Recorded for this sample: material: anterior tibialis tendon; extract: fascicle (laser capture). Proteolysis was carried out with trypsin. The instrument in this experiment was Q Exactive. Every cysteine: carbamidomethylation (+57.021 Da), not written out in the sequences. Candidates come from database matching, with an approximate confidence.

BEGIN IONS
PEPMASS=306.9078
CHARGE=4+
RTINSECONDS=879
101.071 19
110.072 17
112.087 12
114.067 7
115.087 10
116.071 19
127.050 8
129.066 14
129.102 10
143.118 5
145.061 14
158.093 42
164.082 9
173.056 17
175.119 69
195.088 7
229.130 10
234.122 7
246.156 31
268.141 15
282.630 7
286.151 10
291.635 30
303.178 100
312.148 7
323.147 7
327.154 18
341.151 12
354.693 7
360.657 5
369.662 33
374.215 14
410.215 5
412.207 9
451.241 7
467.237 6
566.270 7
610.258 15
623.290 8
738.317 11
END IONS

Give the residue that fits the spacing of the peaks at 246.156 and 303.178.
The distance between the peaks is 57.022, which fits the residue mass of glycine (G), 57.021.

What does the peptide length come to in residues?
The peptide has 13 residues.

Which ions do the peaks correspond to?
175.119  y1 +R
246.156  y2 +A
303.178  y3 +G
374.215  y4 +A
173.056  b2 +N(deam)G
610.258  b6
341.151  b7++ +A
738.317  b8 +G
369.662  b8++
158.093  y1-NH3
229.130  y2-NH3
286.151  y3-NH3
360.657  b8-H2O++
145.061  a2
101.071  int(AG-CO)
129.066  int(AG)
195.088  int(GH)
323.147  int(GHAG)
110.072  imm(H)
112.087  imm(R-NH3)

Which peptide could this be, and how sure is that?
N(deam)GDKGHAGLAGAR 0.95